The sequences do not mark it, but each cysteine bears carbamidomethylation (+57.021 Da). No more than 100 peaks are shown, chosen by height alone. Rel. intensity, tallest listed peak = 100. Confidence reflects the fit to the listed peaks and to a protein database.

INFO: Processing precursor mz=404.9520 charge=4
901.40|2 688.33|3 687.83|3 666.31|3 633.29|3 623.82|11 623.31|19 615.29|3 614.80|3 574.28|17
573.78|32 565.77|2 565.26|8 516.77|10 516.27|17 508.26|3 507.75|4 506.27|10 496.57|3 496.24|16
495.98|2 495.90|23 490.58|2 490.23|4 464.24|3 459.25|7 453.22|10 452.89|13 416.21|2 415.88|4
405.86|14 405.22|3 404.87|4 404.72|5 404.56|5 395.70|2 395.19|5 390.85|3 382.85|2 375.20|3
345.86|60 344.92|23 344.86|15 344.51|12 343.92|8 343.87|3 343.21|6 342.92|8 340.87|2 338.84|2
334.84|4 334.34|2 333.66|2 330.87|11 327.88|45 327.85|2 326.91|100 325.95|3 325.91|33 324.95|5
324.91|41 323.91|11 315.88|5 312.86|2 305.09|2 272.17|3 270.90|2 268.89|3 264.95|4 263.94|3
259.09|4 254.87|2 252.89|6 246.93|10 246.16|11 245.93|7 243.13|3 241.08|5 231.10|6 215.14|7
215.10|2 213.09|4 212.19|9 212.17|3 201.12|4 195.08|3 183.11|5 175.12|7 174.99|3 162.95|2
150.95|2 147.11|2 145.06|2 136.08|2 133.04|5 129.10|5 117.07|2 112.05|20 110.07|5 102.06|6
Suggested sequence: IEEVDNKREEEAR (firm, 99%)
Mods: none
Formula: C65H109N21O27
Monoisotopic mass: 1615.7802 Da
Bonds covered: 10 of 12
Protein: GRIP domain-containing protein RUD3 (RUD3, Q12234)
Position in protein: 306-318
Taxon: Saccharomyces cerevisiae
Assignments:
  175.12 y1
  246.16 y2
  375.20 y3
  633.29 y5
  395.19 y6^2+
  459.25 y7^2+
  516.27 y8^2+
  344.51 y8^3+
  573.78 y9^2+
  382.85 y9^3+
  623.31 y10^2+
  415.88 y10^3+
  687.83 y11^2+
  243.13 b2
  507.75 y8-17^2+
  565.26 y9-17^2+
  614.80 y10-17^2+
  215.14 a2
  102.06 imm(E)
  395.70 y6^2+ isotope
  416.21 y10^3+ isotope
  508.26 y8-17^2+ isotope
  516.77 y8^2+ isotope
  574.28 y9^2+ isotope
  623.82 y10^2+ isotope
  688.33 y11^2+ isotope

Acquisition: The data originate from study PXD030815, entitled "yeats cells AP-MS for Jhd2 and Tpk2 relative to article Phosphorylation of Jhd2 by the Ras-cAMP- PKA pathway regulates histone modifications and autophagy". Taxonomy: Saccharomyces cerevisiae. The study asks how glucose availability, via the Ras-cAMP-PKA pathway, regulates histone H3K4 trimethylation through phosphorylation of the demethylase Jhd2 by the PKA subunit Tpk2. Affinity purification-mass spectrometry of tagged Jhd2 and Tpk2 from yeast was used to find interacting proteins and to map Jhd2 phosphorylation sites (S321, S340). Sample conditions: material: affinity-purified protein complexes from cell lysate; medium: YPD rich medium; time: grown to OD600 1.0; extract: anti-FLAG or IgG bead affinity purification, on-bead trypsin digest. The protease used was trypsin. Spectra were recorded on Q Exactive HF using HCD fragmentation.